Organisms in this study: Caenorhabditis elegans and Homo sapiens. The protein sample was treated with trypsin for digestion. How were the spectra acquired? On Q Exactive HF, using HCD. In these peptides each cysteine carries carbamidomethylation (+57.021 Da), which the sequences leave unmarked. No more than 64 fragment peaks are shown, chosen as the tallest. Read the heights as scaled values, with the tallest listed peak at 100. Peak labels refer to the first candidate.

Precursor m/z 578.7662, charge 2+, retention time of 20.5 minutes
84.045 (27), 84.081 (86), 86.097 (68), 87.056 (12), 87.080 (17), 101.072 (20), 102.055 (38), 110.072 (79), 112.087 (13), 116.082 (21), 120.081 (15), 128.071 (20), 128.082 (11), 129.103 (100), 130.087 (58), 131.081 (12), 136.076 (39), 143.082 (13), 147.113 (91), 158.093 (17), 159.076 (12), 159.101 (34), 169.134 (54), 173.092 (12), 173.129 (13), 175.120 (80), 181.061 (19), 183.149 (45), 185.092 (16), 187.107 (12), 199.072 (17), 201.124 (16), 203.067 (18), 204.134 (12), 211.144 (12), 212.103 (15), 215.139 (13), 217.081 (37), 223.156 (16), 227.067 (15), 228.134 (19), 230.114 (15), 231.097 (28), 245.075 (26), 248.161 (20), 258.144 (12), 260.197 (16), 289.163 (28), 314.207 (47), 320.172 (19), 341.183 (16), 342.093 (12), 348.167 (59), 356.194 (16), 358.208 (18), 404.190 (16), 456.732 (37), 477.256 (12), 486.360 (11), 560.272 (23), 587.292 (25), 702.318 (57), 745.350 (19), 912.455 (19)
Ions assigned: {"175.120": "y1", "587.292": "y5", "702.318": "y6", "912.455": "y8", "456.732": "y8++", "245.075": "b2", "158.093": "y1-NH3", "227.067": "b2-H2O", "217.081": "a2", "84.045": "immonium E-H2O", "86.097": "immonium L/I", "102.055": "immonium E", "110.072": "immonium H", "112.087": "immonium R-NH3"}
Potential peptides:
- DEPIDTSSHR (90%)
Modified residues: none
Elemental formula: C46H73N15O20
Monoisotopic mass: 1155.5156 Da
Precursor error: +1.9 ppm
Matched intensity: 30%
Backbone bonds with an ion: 4 of 9
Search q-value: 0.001
Neutral mass: 1155.518 Da
Residues whose order the peaks leave open: D1-E2, P3-I4, T6-H9